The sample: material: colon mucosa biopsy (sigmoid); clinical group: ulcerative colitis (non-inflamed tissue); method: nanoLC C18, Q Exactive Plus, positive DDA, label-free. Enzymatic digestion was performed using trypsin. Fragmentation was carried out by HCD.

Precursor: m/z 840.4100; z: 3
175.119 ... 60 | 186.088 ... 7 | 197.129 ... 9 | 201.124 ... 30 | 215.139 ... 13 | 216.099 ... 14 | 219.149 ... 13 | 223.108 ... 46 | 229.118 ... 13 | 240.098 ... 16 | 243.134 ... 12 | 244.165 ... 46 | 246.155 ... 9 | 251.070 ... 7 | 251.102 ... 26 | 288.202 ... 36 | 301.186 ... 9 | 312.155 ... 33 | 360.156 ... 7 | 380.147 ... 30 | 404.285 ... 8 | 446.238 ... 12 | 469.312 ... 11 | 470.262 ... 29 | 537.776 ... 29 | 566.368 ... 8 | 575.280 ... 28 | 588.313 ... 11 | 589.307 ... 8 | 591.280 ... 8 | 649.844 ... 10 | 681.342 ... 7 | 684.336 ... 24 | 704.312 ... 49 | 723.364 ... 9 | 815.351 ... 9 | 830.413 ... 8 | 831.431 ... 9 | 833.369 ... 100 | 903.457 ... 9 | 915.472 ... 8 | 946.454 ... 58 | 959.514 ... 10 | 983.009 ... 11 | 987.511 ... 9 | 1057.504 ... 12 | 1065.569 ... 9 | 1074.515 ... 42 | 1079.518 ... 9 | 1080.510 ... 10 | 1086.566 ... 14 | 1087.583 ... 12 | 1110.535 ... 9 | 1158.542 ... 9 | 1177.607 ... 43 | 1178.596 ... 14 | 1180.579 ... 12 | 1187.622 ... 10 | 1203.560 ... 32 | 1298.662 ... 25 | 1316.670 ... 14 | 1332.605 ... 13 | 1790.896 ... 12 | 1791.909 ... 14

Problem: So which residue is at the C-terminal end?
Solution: Arginine [R].

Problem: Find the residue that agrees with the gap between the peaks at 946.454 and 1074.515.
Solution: The observed gap, 128.061, agrees with the residue mass of glutamine (Q), 128.059.

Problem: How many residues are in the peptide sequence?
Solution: 21 residues long.

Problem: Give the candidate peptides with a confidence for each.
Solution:
* KKMAQQMLDLEEQLEEEEAAR (near certain)

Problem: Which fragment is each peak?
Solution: 175.119 = y1, 201.124 = int LD-CO, 215.139 = int LE-CO, 229.118 = int LD, 243.134 = int LE, 246.155 = y2, 446.238 = y4, 537.776 = b9^2+, 575.280 = y5, 649.844 = b11-H2O^2+, 704.312 = y6, 723.364 = b12^2+, 815.351 = y7-H2O, 833.369 = y7, 946.454 = y8, 959.514 = b8, 1057.504 = b9-NH3, 1074.515 = y9, 1187.622 = b10, 1203.560 = y10, 1298.662 = b11-H2O, 1316.670 = b11, 1332.605 = y11

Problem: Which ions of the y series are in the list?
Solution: y1, y2, y4, y5, y6, y7, y8, y9, y10 and y11.

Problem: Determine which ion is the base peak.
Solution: The peak at m/z 833.369 belongs to y7, i.e. the last 7 residues (EEEEAAR), charge 1+.